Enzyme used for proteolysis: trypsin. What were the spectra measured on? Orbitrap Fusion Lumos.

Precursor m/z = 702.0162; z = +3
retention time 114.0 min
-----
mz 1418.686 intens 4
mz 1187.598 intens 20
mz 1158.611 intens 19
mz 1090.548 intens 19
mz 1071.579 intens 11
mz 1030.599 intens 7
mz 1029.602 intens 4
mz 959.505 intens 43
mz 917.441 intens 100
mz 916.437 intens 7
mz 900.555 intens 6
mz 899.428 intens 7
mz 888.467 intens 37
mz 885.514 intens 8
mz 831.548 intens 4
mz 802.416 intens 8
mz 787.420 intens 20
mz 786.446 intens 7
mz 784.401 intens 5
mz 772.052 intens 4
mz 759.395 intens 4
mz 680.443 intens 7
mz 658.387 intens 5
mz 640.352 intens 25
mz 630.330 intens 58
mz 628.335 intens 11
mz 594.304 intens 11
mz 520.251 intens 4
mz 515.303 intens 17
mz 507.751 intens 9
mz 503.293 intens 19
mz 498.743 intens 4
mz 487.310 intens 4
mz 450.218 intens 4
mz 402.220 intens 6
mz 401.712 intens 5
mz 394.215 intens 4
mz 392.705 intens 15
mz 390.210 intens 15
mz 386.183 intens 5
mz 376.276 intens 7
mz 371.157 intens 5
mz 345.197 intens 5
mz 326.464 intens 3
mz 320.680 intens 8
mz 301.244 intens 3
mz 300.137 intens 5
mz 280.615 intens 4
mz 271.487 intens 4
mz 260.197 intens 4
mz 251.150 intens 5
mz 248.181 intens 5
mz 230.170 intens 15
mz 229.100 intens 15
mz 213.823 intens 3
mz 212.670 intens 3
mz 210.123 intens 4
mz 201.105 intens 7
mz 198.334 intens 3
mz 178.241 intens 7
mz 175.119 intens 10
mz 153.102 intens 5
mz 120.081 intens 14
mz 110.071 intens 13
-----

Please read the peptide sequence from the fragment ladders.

Taking the precursor at m/z 702.0162 with its charge of 3+, we get a neutral mass of 2103.027 Da.

y series, read from the C-terminus, beginning at water plus a proton (19.018):
y1 175.119: +156.101 = R
y3 390.210: +215.091 = a gap that could be N + T, or Q + S
y4 503.293: +113.083 = L/I
y5 640.352: +137.059 = H
y6 787.420: +147.068 = F
y7 888.467: +101.047 = T
y8 959.505: +71.038 = A
y9 1090.548: +131.043 = M
y10 1187.598: +97.050 = P
From the end of the y ladder to the whole peptide (MH+): 916.44 = a gap, left open

b series, read from the N-terminus, beginning at a proton (1.007):
b1 345.197: +344.190 = D with the terminal +229.16
b2 402.220: +57.023 = G
b3 515.303: +113.083 = L/I
b4 630.330: +115.027 = D
b6 802.416: +172.086 = a gap that could be A + T
b7 917.441: +115.025 = D

What the steps support is (tmt)-DGLD{172.086}DPMATFHL{215.091}R; they leave the rest open. I and L are not distinguished.

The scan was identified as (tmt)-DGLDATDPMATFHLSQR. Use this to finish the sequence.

172.086 Da is AT, whose residues add up to 172.085.
215.091 Da is SQ, whose residues add up to 215.091.
Peptide mass: 2103.026 Da (calculated).

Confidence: 99%
Annotation:
* 110.071 = imm(H)
* 120.081 = imm(F)
* 175.119 = y1
* 201.105 = int. PM-CO
* 229.100 = int. PM
* 230.170 = tag ion
* 251.150 = int. HL
* 300.137 = int. PMA
* 320.680 = y5^2
* 345.197 = b1
* 386.183 = int. TFH
* 390.210 = y3
* 394.215 = y6^2
* 402.220 = b2
* 487.310 = a3
* 503.293 = y4
* 515.303 = b3
* 594.304 = y10^2
* 630.330 = b4
* 640.352 = y5
* 784.401 = b6-H2O
* 787.420 = y6
* 802.416 = b6
* 888.467 = y7
* 899.428 = b7-H2O
* 917.441 = b7
* 959.505 = y8
* 1090.548 = y9
* 1187.598 = y10